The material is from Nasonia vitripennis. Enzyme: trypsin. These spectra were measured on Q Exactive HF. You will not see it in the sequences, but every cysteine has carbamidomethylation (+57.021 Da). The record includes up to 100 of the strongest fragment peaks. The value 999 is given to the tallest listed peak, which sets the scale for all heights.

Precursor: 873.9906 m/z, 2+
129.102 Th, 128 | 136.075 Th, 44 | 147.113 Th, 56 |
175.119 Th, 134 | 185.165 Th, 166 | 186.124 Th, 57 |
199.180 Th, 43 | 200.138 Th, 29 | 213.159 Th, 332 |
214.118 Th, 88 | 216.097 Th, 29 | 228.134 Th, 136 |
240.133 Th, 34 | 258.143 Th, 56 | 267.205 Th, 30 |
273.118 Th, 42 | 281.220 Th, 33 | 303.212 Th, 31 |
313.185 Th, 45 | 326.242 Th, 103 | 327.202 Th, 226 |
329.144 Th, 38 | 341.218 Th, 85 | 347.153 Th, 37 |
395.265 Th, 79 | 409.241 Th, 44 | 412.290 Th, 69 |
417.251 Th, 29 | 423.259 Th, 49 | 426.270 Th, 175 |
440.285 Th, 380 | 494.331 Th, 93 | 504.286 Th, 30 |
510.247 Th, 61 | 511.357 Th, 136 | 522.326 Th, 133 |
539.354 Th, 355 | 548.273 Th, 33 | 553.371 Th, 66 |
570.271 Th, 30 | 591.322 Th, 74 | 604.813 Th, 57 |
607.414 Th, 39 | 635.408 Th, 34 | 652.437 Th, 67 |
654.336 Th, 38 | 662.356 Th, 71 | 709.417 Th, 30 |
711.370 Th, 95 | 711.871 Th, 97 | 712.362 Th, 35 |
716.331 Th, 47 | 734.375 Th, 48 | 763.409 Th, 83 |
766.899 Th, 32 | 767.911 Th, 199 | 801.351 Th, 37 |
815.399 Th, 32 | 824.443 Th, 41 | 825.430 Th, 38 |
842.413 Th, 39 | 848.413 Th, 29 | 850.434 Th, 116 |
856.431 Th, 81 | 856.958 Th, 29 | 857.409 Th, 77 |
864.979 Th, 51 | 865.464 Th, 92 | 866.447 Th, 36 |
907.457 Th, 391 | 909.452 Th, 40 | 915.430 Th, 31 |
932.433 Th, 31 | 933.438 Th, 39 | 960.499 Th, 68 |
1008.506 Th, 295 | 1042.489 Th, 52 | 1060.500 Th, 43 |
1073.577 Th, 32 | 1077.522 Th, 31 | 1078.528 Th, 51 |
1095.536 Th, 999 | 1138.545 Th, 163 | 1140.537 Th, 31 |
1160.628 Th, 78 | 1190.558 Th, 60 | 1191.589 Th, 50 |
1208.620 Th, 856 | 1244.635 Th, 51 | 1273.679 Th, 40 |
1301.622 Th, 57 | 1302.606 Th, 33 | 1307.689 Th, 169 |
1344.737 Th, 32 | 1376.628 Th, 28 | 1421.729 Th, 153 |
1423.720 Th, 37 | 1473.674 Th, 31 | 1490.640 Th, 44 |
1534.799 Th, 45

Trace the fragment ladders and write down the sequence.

Precursor m/z = 873.9906, charge = 2+, neutral mass = 1745.967 Da.

From a start of water plus a proton (19.018), the y ions read from the C-terminal end:
y1 175.119: +156.101 = R
y2 303.212: +128.093 = K
y3 417.251: +114.039 = N
y4 504.286: +87.035 = S
y5 591.322: +87.036 = S
y6 662.356: +71.034 = A
y7 763.409: +101.053 = T
y8 850.434: +87.025 = S
y9 907.457: +57.023 = G
y10 1008.506: +101.049 = T
y11 1095.536: +87.030 = S
y12 1208.620: +113.084 = L/I
y13 1307.689: +99.069 = V
y14 1421.729: +114.040 = N
From the final y ion to the whole peptide (MH+): 325.24 = a gap that this step does not resolve

The b-ion series, read from the N-terminus, with a start of 1.007 (one proton):
b2 213.159: +212.152 = a gap that fits L/I + V (order open)
b3 326.242: +113.083 = L/I
b4 440.285: +114.043 = N
b5 539.354: +99.069 = V
b6 652.437: +113.083 = L/I

The steps fix <gap 212.152>LNVLSTGSTASSNKR, where a mass stands for residues that they leave open. Each L may be isoleucine.

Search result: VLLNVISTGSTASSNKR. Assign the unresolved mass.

VL weighs 212.152, for the gap of 212.152.
The peptide's calculated mass is 1745.964 Da.

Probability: 99%
Annotated peaks:
175.119	y1
303.212	y2
417.251	y3
504.286	y4
591.322	y5
662.356	y6
763.409	y7
850.434	y8
907.457	y9
1008.506	y10
1095.536	y11
548.273	y11^2
1208.620	y12
604.813	y12^2
1307.689	y13
1421.729	y14
711.370	y14^2
767.911	y15^2
213.159	b2
326.242	b3
440.285	b4
539.354	b5
652.437	b6
1077.522	y11-H2O
1191.589	y12-NH3
423.259	b4-NH3
522.326	b5-NH3
635.408	b6-NH3
185.165	a2
412.290	a4
511.357	a5
864.979	prec-H2O^2
186.124	internal NV-CO
200.138	internal LN-CO
214.118	internal NV
228.134	internal LN
327.202	internal LNV
341.218	internal LLN
347.153	internal TGST
711.871	y14^2+i